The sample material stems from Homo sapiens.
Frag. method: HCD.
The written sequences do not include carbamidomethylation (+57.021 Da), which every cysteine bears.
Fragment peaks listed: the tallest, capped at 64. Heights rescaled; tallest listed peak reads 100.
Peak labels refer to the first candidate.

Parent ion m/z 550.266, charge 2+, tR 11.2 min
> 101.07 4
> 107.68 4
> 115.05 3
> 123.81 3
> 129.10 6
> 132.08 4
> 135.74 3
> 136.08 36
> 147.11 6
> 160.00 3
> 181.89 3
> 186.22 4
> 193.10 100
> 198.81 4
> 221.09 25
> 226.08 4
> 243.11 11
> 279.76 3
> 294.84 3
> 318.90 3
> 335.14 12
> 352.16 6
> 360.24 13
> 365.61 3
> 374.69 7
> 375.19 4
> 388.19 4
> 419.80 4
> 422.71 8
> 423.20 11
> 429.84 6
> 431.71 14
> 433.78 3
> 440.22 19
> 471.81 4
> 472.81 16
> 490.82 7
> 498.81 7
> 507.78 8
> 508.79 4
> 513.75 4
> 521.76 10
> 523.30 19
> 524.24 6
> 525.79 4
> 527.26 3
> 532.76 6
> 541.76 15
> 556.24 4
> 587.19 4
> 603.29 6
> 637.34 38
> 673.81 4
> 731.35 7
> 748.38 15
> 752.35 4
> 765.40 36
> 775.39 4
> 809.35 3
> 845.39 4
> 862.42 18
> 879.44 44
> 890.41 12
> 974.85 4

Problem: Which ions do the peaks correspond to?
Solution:
147.11 → y1
360.24 → y3
523.30 → y4
637.34 → y5
765.40 → y6
879.44 → y7
440.22 → y7(2+)
521.76 → y8(2+)
221.09 → b2
335.14 → b3
129.10 → y1-H2O
748.38 → y6-NH3
374.69 → y6-NH3(2+)
862.42 → y7-NH3
431.71 → y7-NH3(2+)
193.10 → a2
541.76 → precursor-NH3(2+)
243.11 → int NQ
101.07 → Q immonium
136.08 → Y immonium

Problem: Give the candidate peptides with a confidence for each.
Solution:
1. GYNQNYGRK - 99%

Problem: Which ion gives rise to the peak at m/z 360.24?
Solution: The ion observed at m/z 360.24 is y3. It represents the last 3 residues (GRK), charge 1+.

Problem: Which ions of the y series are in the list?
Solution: y1, y3, y4, y5, y6, y7 and y8.